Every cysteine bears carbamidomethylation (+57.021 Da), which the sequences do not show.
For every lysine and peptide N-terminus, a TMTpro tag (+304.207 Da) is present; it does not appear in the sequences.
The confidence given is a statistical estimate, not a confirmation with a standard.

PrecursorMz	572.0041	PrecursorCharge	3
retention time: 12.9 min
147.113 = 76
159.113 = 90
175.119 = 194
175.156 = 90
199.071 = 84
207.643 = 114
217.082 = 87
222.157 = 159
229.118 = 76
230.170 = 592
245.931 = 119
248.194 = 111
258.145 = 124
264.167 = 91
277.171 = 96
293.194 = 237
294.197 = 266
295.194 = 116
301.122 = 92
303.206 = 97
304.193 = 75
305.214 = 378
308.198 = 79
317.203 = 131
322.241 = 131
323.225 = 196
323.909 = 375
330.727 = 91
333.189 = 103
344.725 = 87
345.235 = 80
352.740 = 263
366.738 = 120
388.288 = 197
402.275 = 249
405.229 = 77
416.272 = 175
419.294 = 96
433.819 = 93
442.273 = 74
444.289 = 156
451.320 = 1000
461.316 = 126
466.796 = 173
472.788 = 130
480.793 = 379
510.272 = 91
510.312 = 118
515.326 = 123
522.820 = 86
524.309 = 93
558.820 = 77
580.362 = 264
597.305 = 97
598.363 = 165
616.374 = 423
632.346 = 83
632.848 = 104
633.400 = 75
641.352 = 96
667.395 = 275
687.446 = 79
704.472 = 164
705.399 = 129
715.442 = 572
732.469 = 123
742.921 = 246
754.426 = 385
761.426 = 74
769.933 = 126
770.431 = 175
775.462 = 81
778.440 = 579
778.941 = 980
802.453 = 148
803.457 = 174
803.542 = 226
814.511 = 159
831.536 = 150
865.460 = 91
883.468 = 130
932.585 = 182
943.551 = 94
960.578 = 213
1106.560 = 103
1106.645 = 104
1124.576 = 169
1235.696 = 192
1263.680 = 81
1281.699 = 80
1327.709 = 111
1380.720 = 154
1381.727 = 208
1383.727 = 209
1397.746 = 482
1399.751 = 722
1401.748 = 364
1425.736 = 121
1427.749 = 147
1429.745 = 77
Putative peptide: RATVVESSEK
How sure: confident
PTMs: only the fixed ones | Chemical formula: C61[13C]14H130N16[15N]4O24 | Error: -0.8 ppm | Intensity explained: 36% | Bond coverage: 8 of 9 | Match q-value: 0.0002 | Source protein: 14-3-3 protein gamma (Ywhag, P61983) | Location: 143-152 | Taxon: Rattus norvegicus | Neutral mass: 1712.990 Da | Residues the ladder does not order: A2-T3
Identified fragments: 451.320 [y1] | 715.442 [b4-NH3] | 616.374 [b3-NH3] | 754.426 [y4] | 480.793 [b6^2] | 305.214 [intact tag] | 667.395 [y3] | 580.362 [y2] | 803.542 [a5] | 960.578 [b6] | 1235.696 [a9] | 932.585 [a6] | 416.272 [b5^2] | 704.472 [a4] | 814.511 [b5-NH3] | 831.536 [b5] | 317.203 [b3^2] | 883.468 [y5] | 461.316 [b1] | 515.326 [b2-NH3] | 732.469 [b4] | 366.738 [b4^2] | 632.848 [b9^2 13C] | 943.551 [b6-NH3] | 524.309 [b7^2] | 865.460 [y5-H2O] | 632.346 [b9^2] | 1263.680 [b9] | 308.198 [b3-H2O^2] | 558.820 [b8-H2O^2] | 633.400 [b3]

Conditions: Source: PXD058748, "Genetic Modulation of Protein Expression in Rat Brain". The biological source of the sample is Rattus norvegicus. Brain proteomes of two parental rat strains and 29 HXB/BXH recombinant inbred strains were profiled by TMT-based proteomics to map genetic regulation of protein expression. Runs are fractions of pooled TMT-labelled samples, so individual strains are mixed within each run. Sample conditions: material: whole brain. Proteins were digested with trypsin. Mass spectrometer: Orbitrap Fusion. Fragmentation method: HCD.